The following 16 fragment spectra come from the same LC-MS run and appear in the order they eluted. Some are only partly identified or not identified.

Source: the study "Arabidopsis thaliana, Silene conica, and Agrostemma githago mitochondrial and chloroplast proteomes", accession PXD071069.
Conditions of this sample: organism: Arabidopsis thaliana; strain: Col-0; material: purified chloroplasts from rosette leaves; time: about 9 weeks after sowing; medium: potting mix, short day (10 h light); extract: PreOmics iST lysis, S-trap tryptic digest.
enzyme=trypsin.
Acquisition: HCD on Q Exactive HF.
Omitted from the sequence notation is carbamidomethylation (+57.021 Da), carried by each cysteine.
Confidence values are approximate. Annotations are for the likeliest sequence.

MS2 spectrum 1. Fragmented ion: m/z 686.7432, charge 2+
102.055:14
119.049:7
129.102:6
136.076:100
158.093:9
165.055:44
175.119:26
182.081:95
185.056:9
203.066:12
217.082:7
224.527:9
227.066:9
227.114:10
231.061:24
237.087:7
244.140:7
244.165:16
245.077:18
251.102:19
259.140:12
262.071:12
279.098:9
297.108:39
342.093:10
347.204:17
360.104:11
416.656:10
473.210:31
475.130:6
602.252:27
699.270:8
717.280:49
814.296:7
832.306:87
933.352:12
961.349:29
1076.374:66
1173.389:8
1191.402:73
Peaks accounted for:
182.081 → y1 +Y
297.108 → y2 +D
244.140 → b2 +SR
473.210 → b4 +ND
602.252 → b5 +E
717.280 → b6 +D
832.306 → b7 +D
416.656 → b7²⁺
961.349 → b8 +E
1076.374 → b9 +D
1191.402 → b10 +D
279.098 → y2-H2O
227.114 → b2-NH3
699.270 → b6-H2O
814.296 → b7-H2O
1173.389 → b10-H2O
933.352 → a8
203.066 → internal-DD-CO
217.082 → internal-DE-CO
227.066 → internal-DE-H2O
231.061 → internal-DD
245.077 → internal-DE
342.093 → internal-DED-H2O
360.104 → internal-DED
475.130 → internal-DEDD
102.055 → imm(E)
136.076 → imm(Y)
Peptide call: SRNDEDDEDDY
Match confidence: 99%
Modified residues: none; Elemental formula: C52H73N15O29; Intensity explained: 80%; Bond coverage: 8 of 10; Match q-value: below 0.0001; Source protein: Transmembrane protein (AXX17_At5g56610, A0A178URW0); Order not fixed by the main ion series: S1-R2, N3-D4

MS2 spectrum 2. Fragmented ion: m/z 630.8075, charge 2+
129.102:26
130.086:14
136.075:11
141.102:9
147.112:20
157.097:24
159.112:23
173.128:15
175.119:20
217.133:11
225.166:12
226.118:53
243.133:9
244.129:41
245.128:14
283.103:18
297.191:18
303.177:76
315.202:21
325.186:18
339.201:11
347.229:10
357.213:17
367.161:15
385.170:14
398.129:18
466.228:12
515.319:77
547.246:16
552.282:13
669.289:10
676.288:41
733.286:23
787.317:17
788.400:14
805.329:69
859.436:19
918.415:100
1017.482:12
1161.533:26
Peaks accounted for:
175.119 → y1 +R
303.177 → y2 +Q
547.246 → y4 +ED
676.288 → y5 +E
805.329 → y6 +E
918.415 → y7 +L
1017.482 → y8 +V
1161.533 → y10 +GS
157.097 → b2 +VG
244.129 → b3 +S
787.317 → y6-H2O
226.118 → b3-H2O
325.186 → b4-H2O
129.102 → a2
243.133 → internal-LE
357.213 → internal-GSVL
Peptide call: VGSVLEEEDQR
Match confidence: 99%
Modified residues: none; Elemental formula: C51H85N15O22; Intensity explained: 57%; Bond coverage: 9 of 10; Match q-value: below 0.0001; Order not fixed by the main ion series: E8-D9

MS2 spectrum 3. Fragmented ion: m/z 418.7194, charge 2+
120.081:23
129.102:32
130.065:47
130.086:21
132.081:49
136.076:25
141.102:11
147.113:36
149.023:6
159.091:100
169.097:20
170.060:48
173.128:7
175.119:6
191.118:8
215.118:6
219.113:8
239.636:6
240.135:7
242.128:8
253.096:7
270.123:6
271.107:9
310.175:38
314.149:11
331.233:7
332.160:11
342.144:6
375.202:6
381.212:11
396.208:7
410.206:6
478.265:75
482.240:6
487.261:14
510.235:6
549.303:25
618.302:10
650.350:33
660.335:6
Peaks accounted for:
147.113 → y1 +K
310.175 → y2 +Y
381.212 → y3 +A
478.265 → y4 +P
239.636 → y4²⁺
549.303 → y5 +A
650.350 → y6 +T
129.102 → y1-H2O
130.086 → y1-NH3
270.123 → b2-H2O
410.206 → precursor-NH3²⁺
141.102 → internal-AP-CO
169.097 → internal-AP
240.135 → internal-APA
332.160 → internal-PAY
136.076 → imm(Y)
159.091 → imm(W)
Peptide call: WTAPAYK
Match confidence: 99%
Modified residues: none; Elemental formula: C41H57N9O10; Intensity explained: 60%; Bond coverage: 6 of 6; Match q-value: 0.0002; Order not fixed by the main ion series: none

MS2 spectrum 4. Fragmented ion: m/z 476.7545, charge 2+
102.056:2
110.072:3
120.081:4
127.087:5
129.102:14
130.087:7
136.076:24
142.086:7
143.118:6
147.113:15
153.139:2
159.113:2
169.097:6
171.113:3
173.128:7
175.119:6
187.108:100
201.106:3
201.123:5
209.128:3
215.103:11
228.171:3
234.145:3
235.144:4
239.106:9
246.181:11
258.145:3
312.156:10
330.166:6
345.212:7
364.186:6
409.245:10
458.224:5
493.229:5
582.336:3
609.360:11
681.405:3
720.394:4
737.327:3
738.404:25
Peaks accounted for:
147.113 → y1 +K
246.181 → y2 +V
409.245 → y3 +Y
609.360 → y5 +SI
738.404 → y6 +E
215.103 → b2 +DV
129.102 → y1-H2O
130.087 → y1-NH3
228.171 → y2-H2O
720.394 → y6-H2O
187.108 → a2
173.128 → internal-SI-CO
201.123 → internal-SI
312.156 → internal-ESI-H2O
330.166 → internal-ESI
364.186 → internal-SIY
493.229 → internal-ESIY
102.056 → imm(E)
136.076 → imm(Y)
Peptide call: DVESIYVK
Match confidence: 99%
Modified residues: none; Elemental formula: C43H69N9O15; Intensity explained: 76%; Bond coverage: 5 of 7; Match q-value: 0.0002; Order not fixed by the main ion series: D1-V2, S4-I5

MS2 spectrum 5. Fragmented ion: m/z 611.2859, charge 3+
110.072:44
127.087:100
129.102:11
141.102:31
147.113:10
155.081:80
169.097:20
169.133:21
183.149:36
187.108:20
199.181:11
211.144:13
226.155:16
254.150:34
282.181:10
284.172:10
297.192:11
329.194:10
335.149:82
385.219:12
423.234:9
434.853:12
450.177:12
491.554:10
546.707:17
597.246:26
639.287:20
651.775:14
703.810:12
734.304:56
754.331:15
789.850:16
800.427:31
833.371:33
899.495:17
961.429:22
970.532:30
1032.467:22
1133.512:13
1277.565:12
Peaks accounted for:
335.149 → y2 +CR
450.177 → y3 +D
597.246 → y4 +F
734.304 → y5 +H
833.371 → y6 +V
961.429 → y7 +Q
1032.467 → y8 +A
1133.512 → y9 +T
1277.565 → y11 +GS
639.287 → y11²⁺
703.810 → y12²⁺ +E
754.331 → y13²⁺ +T
789.850 → y14²⁺ +A
155.081 → b2 +GP
254.150 → b3 +V
127.087 → a2
226.155 → a3
110.072 → imm(H)
Peptide call: GPVATEGSTAQVHFDCR
Match confidence: 99%
Modified residues: only the fixed ones; Elemental formula: C76H118N24O27S; Intensity explained: 63%; Bond coverage: 13 of 16; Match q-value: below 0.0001; Order not fixed by the main ion series: G1-P2, G7-S8, C16-R17

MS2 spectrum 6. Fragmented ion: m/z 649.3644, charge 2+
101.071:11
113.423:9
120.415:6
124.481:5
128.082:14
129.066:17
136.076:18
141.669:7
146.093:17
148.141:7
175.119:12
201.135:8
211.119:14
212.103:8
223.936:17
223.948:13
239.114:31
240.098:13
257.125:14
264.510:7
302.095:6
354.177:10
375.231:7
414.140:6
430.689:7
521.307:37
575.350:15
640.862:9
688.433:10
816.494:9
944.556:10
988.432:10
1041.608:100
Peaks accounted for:
175.119 → y1 +R
575.350 → y5
688.433 → y6 +I
816.494 → y7 +Q
944.556 → y9 +GA
1041.608 → y10 +P
521.307 → y10²⁺
257.125 → b2 +QQ
354.177 → b3 +P
239.114 → b2-H2O
240.098 → b2-NH3
101.071 → a1
129.066 → internal-GA
Peptide call: QQPGAQISVLTR
Match confidence: 99%
Modified residues: none; Elemental formula: C55H96N18O18; Intensity explained: 59%; Bond coverage: 6 of 11; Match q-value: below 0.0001; Order not fixed by the main ion series: G4-A5, S8-T11

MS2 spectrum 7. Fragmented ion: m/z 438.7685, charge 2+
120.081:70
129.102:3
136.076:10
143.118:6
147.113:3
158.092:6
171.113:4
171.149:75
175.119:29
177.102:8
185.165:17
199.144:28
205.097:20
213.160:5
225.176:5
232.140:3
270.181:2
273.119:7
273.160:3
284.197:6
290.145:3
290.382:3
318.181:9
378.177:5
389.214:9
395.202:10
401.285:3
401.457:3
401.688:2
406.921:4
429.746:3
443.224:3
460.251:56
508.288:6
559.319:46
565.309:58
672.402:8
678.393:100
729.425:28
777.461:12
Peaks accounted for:
175.119 → y1 +R
232.140 → y2 +G
395.202 → y3 +Y
508.288 → y4 +L
565.309 → y5 +G
678.393 → y6 +L
777.461 → y7 +V
199.144 → b2 +VV
158.092 → y1-NH3
378.177 → y3-NH3
171.149 → a2
143.118 → internal-LG-CO
171.113 → internal-LG
185.165 → internal-VL-CO
213.160 → internal-VL
270.181 → internal-VLG
284.197 → internal-LGL
136.076 → imm(Y)
Peptide call: VVLGLYGR
Match confidence: 99%
Modified residues: none; Elemental formula: C41H69N11O10; Intensity explained: 56%; Bond coverage: 7 of 7; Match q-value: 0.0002; Order not fixed by the main ion series: none
Likely also present: FGLVAVDR/2 at m/z 438.75, with b2 205.097, y2 290.145, b3 318.181, y3 389.214, y4 460.251, y5 559.319, y6 672.402, y7 729.425

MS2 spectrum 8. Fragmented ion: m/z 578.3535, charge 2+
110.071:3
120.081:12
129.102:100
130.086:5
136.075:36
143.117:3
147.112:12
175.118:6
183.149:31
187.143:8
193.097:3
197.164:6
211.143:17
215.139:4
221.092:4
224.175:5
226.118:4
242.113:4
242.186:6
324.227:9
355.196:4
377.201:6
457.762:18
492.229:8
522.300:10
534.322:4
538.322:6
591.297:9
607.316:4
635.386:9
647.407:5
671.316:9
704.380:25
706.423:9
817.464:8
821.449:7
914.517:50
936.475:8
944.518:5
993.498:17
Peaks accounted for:
147.112 → y1 +K
377.201 → y3 +TE
492.229 → y4 +D
591.297 → y5 +V
704.380 → y6 +L
817.464 → y7 +I
914.517 → y8 +P
457.762 → y8²⁺
242.186 → b2 +KI
129.102 → y1-H2O
130.086 → y1-NH3
224.175 → b2-H2O
324.227 → b6-NH3²⁺
538.322 → internal-PILVD
Peptide call: KIPILVDTEK
Match confidence: 99%
Modified residues: none; Elemental formula: C53H94N12O16; Intensity explained: 53%; Bond coverage: 7 of 9; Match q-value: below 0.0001; Order not fixed by the main ion series: K1-I2, T8-E9
Likely also present: YGDDALAIYR/2 at m/z 578.78, with y1 175.118, b2 221.092, y4 522.300, y5 635.386, y6 706.423, y7 821.449, y8 936.475, y9 993.498

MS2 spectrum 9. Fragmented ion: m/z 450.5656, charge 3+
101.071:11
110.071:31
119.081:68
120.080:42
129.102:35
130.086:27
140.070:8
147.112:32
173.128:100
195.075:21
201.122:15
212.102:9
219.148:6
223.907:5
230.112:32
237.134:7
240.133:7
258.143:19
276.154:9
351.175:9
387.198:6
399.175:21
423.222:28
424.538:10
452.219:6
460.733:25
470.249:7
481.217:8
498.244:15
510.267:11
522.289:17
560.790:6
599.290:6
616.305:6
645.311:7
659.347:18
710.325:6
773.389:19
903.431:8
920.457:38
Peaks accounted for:
147.112 → y1 +K
276.154 → y2 +E
423.222 → y3 +F
522.289 → y4 +V
659.347 → y5 +H
773.389 → y6 +N
387.198 → y6²⁺
920.457 → y7 +F
460.733 → y7²⁺
510.267 → y8²⁺ +V
560.790 → y9²⁺ +T
230.112 → b2 +TQ
129.102 → y1-H2O
130.086 → y1-NH3
258.143 → y2-H2O
903.431 → y7-NH3
452.219 → y7-NH3²⁺
616.305 → y10-NH3²⁺
212.102 → b2-H2O
173.128 → internal-TV-CO
201.122 → internal-TV
237.134 → internal-HV
351.175 → internal-NHV
399.175 → internal-FNH
498.244 → internal-VFNH
101.071 → imm(Q)
110.071 → imm(H)
120.080 → imm(F)
Peptide call: TQTVFNHVFEK
Match confidence: 99%
Modified residues: none; Elemental formula: C62H92N16O18; Intensity explained: 79%; Bond coverage: 9 of 10; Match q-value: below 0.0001; Order not fixed by the main ion series: T1-Q2

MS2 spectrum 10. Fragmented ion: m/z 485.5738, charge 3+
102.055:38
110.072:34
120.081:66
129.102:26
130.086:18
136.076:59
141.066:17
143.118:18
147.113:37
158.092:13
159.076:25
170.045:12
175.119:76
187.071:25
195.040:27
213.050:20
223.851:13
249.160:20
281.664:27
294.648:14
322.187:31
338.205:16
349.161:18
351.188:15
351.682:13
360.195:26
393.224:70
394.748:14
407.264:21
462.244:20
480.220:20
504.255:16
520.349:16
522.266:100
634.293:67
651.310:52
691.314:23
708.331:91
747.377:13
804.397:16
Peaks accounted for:
175.119 → y1 +R
322.187 → y2 +F
393.224 → y3 +A
522.266 → y4 +E
651.310 → y5 +E
708.331 → y6 +G
349.161 → b4
462.244 → b5 +I
634.293 → b7 +GD
747.377 → b8 +L
804.397 → b9 +G
158.092 → y1-NH3
504.255 → y4-H2O
159.076 → internal-GE-CO
187.071 → internal-GE
102.055 → imm(E)
110.072 → imm(H)
120.081 → imm(F)
Peptide call: GPHGIGDLGEEAFR
Match confidence: 99%
Modified residues: none; Elemental formula: C63H95N19O21; Intensity explained: 62%; Bond coverage: 9 of 13; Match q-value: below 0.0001; Order not fixed by the main ion series: G1-G4, G6-D7

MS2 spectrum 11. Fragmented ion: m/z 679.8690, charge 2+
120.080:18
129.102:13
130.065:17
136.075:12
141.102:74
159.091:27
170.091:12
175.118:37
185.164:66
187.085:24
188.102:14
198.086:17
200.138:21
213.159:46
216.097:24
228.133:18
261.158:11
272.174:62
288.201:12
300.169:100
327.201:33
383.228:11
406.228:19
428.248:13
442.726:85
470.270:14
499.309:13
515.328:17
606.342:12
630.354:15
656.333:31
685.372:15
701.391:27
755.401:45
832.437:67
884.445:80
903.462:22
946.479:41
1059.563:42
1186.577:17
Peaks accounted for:
406.228 → y4
606.342 → y6 +TV
832.437 → y8 +PE
946.479 → y9 +N
1059.563 → y10 +I
300.169 → b2 +LW
129.102 → y1-H2O
272.174 → a2
159.091 → imm(W)
Peptide call: LWINPETVTASK
Match confidence: 90%
Modified residues: none; Elemental formula: C62H99N15O19; Intensity explained: 31%; Bond coverage: 5 of 11; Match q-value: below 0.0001; Order not fixed by the main ion series: L1-W2, P5-E6, T7-V8, T9-K12

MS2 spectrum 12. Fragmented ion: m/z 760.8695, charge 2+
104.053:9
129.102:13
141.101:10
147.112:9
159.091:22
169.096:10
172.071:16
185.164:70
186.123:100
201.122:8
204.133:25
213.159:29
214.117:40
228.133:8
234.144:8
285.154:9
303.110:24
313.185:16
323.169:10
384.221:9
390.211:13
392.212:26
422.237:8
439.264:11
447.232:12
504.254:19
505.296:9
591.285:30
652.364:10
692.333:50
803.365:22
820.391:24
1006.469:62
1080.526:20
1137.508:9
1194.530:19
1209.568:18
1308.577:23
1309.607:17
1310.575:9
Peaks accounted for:
147.112 → y1 +K
204.133 → y2 +G
390.211 → y3 +W
447.232 → y4 +G
504.254 → y5 +G
591.285 → y6 +S
692.333 → y7 +T
820.391 → y8 +Q
1006.469 → y9 +W
1137.508 → y10 +M
1194.530 → y11 +G
1308.577 → y12 +N
213.159 → b2 +VL
384.221 → b4 +NG
129.102 → y1-H2O
186.123 → y2-H2O
803.365 → y8-NH3
185.164 → a2
172.071 → internal-NG
228.133 → internal-LN
285.154 → internal-LNG
303.110 → internal-NGM
104.053 → imm(M)
159.091 → imm(W)
Peptide call: VLNGMWQTSGGWGK
Match confidence: 99%
Modified residues: none; Elemental formula: C68H101N19O19S; Intensity explained: 73%; Bond coverage: 12 of 13; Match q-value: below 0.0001; Order not fixed by the main ion series: V1-L2

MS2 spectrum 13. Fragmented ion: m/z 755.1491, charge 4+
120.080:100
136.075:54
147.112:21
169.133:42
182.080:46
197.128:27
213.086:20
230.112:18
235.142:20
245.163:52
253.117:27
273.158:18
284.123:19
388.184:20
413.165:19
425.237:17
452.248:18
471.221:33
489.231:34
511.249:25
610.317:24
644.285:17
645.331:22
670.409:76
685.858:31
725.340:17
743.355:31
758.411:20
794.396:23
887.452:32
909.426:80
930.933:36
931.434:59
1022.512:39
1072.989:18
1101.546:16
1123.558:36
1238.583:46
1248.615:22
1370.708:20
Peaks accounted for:
147.112 → y1 +K
670.409 → y6
1370.708 → y13
685.858 → y13²⁺
644.285 → b6
743.355 → b7 +V
725.340 → b7-H2O
Peptide call: EVDATQVPVEANVVPVPDSTSNVPVVEVK
Match confidence: 60%
Other contenders: anything else, probability 40%

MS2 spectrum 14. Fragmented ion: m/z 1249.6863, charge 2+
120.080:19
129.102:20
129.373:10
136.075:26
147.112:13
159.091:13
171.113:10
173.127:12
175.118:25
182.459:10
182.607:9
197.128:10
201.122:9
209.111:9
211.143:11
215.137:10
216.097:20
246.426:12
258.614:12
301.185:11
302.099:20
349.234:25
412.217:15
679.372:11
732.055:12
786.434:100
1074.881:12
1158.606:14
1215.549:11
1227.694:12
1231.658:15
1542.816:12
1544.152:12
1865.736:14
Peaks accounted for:
147.112 → y1 +K
786.434 → y7
1227.694 → y11
1542.816 → y14 +DSL
216.097 → b2 +SQ
1158.606 → b12
129.102 → y1-H2O
301.185 → a3
412.217 → internal-VPSQ
Peptide call: SQLGTALTALDSLLQTVPSQVLDK
Match confidence: 90%
Modified residues: none; Elemental formula: C109H188N28O38; Intensity explained: 39%; Bond coverage: 6 of 23; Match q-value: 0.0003; Order not fixed by the main ion series: S1-Q2, L3-L10, D11-S12, L14-V17, P18-D23

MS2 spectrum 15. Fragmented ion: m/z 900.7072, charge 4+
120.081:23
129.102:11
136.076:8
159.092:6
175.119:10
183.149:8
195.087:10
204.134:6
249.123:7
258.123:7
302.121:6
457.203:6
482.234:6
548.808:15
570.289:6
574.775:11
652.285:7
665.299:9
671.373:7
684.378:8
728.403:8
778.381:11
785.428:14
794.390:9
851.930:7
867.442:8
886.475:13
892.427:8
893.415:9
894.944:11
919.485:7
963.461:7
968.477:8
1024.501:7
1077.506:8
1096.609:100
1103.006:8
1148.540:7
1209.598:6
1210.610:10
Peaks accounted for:
175.119 → y1 +R
728.403 → y7
785.428 → y8 +G
886.475 → y9 +T
1096.609 → y11 +PL
548.808 → y11²⁺
665.299 → b7
778.381 → b8 +I
892.427 → b9 +N
963.461 → b10 +A
482.234 → b10²⁺
1077.506 → b11 +N
1148.540 → b12 +A
574.775 → b12²⁺
652.285 → b14-NH3²⁺
457.203 → internal-VDNQ
Peptide call: HAGDLGNINANADGVAETTIVDNQIPLTGPNSVVGR
Match confidence: 90%
Modified residues: none; Elemental formula: C151H247N47O55; Intensity explained: 54%; Bond coverage: 11 of 35; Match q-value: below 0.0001; Source protein: Superoxide dismutase [Cu-Zn] 2, chloroplastic (CSD2, O78310); Order not fixed by the main ion series: H1-N7, D13-I25, P26-L27, P30-G35

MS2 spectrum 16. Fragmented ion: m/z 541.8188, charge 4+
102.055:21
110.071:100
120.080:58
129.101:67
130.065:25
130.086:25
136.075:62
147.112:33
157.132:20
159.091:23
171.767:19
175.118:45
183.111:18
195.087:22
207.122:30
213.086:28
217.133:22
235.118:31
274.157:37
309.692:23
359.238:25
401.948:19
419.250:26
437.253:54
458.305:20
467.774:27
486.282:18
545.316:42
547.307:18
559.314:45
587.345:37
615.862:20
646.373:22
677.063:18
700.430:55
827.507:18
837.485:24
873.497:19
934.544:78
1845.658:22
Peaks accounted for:
175.118 → y1 +R
458.305 → y4 +GIL
587.345 → y5 +E
700.430 → y6 +I
837.485 → y7 +H
419.250 → y7²⁺
934.544 → y8 +P
467.774 → y8²⁺
195.087 → b2 +HG
547.307 → b5 +RPV
274.157 → b5²⁺
646.373 → b6 +V
873.497 → b9 +LGG
437.253 → b9²⁺
559.314 → b11²⁺ +PF
615.862 → b12²⁺ +L
207.122 → internal-PH-CO
235.118 → internal-PH
102.055 → imm(E)
110.071 → imm(H)
120.080 → imm(F)
Peptide call: HGRPVVLGGPFLPHIEGILR
Match confidence: 99%
Modified residues: none; Elemental formula: C101H162N30O23; Intensity explained: 60%; Bond coverage: 11 of 19; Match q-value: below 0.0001; Order not fixed by the main ion series: H1-G2, R3-V5, L7-G9, P10-F11, G17-L19